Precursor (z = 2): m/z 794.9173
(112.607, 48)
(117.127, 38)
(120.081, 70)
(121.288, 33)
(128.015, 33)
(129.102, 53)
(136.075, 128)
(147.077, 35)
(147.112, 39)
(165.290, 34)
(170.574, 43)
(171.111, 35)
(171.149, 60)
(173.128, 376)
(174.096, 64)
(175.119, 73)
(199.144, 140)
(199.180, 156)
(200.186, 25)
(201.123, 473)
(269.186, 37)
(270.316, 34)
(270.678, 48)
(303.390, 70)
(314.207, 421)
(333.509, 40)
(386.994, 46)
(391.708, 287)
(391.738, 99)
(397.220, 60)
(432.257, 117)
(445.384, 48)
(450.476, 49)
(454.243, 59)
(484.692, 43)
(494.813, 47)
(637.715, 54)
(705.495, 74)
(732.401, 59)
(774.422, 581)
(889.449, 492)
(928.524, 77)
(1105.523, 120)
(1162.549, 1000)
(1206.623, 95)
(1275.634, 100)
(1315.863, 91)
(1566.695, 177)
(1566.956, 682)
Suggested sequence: SILIGTDN(+0.98)GWVASVR
Match probability: 99%
Modifications: deamidation on N8 | Elemental formula: C70H113N19O23 | Precursor mass error: -3.5 ppm | Protein's organism: Schistosoma mansoni | Neutral mass: 1587.820 Da | Order not fixed by the main ion series: S1-I2, T6-D7, G9-V11, A12-V14
Fragment annotation:
175.12  y1
432.26  y4
774.42  y7
889.45  y8
1105.52  y10
1162.55  y11
1275.63  y12
201.12  b2
314.21  b3
173.13  a2
171.11  IG internal

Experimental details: The material is from Schistosoma mansoni. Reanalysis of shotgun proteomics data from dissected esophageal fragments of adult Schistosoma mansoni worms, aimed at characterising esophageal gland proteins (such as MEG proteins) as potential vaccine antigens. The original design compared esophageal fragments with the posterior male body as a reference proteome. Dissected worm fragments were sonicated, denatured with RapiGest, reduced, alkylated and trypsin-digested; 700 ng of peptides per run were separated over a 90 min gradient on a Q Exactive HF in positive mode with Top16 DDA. The sample: material: esophageal fragment of adult worm; time: adult, 45 days after mouse infection. Proteins were cut into peptides with trypsin. Instrument: Q Exactive HF.